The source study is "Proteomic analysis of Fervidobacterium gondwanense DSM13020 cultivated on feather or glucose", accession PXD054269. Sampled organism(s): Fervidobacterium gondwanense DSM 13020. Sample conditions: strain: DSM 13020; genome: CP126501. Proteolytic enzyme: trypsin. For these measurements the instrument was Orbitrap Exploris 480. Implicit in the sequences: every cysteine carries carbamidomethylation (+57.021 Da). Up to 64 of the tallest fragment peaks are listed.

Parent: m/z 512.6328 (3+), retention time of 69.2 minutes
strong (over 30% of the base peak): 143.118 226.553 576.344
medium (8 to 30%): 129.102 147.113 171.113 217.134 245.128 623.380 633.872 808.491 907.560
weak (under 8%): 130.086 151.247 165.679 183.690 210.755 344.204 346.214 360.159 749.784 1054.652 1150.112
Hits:
* AVVDPFVGKLSYIK - 0.90
Modifications: none; Elemental formula: C74H118N16O19; Backbone bonds with an ion: 6 of 13; Source protein: Elongation factor G (SAMN02745226_00200, A0A1M7RV98); Species: Fervidobacterium gondwanense
Fragment annotation:
m/z 129.102: y1-H2O
m/z 130.086: y1-NH3
m/z 143.118: a2
m/z 147.113: y1
m/z 171.113: b2
m/z 217.134: PF-CO internal
m/z 245.128: PF internal
m/z 576.344: y10^2+
m/z 623.380: y5
m/z 808.491: y7
m/z 907.560: y8